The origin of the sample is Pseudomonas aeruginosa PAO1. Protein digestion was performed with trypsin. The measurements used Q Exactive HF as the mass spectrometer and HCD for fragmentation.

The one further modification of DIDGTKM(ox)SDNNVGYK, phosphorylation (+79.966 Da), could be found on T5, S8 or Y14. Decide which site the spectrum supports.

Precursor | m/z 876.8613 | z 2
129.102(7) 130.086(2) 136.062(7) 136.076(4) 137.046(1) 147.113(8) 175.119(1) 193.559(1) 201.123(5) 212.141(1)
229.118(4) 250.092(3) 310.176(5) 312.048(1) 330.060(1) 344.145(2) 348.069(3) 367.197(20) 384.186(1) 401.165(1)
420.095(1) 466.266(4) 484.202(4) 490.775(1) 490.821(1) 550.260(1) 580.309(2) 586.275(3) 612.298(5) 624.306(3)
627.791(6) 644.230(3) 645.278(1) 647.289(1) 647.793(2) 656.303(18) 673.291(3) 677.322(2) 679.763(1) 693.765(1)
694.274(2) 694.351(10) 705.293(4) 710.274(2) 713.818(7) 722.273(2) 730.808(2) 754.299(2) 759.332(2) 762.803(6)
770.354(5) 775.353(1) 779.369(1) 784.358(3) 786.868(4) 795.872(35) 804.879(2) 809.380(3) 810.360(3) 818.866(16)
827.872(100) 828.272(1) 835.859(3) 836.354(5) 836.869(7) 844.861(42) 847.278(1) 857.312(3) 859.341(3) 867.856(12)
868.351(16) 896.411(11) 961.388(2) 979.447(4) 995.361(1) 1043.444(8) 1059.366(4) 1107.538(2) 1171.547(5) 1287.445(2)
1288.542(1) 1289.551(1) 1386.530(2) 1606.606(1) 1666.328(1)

Site: T5. Peptide: DIDGT(ph)KM(ox)SDNNVGYK. y8 at 896.411, y9 at 1043.444 and y10 at 1171.547 will fit T5 but will not fit S8. Judged by y3 at 367.197, y6 at 694.351 and y8 at 896.411, the fit is to T5 and not to Y14.

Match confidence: near certain, 99%
Peak identities:
- 827.872: precursor-H3PO4²⁺
- 844.861: precursor-CH4SO²⁺
- 367.197: y3
- 656.303: y12-H3PO4²⁺
- 868.351: precursor-NH3²⁺
- 867.856: precursor-H2O²⁺
- 896.411: y8
- 694.351: y6
- 147.113: y1
- 1043.444: y9
- 129.102: y1-H2O
- 713.818: y13-H3PO4²⁺
- 762.803: y13²⁺
- 627.791: y11-H3PO4²⁺
- 201.123: a2
- 1171.547: y10
- 310.176: y2
- 770.354: y14-H3PO4²⁺
- 612.298: b6-H3PO4
- 705.293: y12²⁺
- 466.266: y4
- 979.447: y9-CH4SO
- 229.118: b2
- 484.202: b5-H3PO4
- 1059.366: b9
- 136.076: Imm-Y
- 644.230: b11²⁺
- 586.275: y10²⁺
- 857.312: b7
- 809.380: y7
- 673.291: b13-H3PO4²⁺
- 1287.445: b11
- 1107.538: y10-CH4SO
- 730.808: y13-CH4SO²⁺
- 580.309: y5
- 710.274: b6
- 1386.530: b12
- 759.332: b7-H3PO4
- 130.086: y1-NH3
- 677.322: y6-NH3
- 961.388: b9-H3PO4
- 722.273: b13²⁺
- 754.299: y13-NH3²⁺
- 344.145: b3
- 693.765: b12²⁺
- 401.165: b4
- 1289.551: b12-H3PO4 M+1
- 1288.542: b12-H3PO4
- 1606.606: b14